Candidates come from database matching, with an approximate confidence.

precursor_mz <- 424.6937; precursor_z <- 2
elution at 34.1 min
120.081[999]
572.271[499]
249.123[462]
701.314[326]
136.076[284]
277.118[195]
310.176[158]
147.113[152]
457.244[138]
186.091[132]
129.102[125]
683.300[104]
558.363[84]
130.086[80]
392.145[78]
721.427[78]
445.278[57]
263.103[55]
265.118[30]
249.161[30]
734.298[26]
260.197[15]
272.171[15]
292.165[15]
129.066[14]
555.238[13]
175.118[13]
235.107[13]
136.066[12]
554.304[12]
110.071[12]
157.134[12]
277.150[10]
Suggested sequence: FEDFYK [99%]
Chemical formula: C42H53N7O12
Precursor mass error: -2.8 ppm
Bonds covered: 5 of 5
From protein: Partitioning defective 6 homolog gamma (PARD6G, Q9BYG4)
Stretches of unproven order: none
What each peak is: 147.113 -> y1+, 310.176 -> y2+, 457.244 -> y3+, 572.271 -> y4+, 701.314 -> y5+, 277.118 -> b2+, 392.145 -> b3+, 129.102 -> y1-H2O+, 130.086 -> y1-NH3+, 292.165 -> y2-H2O+, 683.300 -> y5-H2O+, 249.123 -> a2+, 235.107 -> internal DF-CO, 263.103 -> internal DF, 120.081 -> imm(F), 136.076 -> imm(Y)

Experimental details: The origin of the sample is Homo sapiens. Peptides were generated by digestion with trypsin. These are HCD spectra.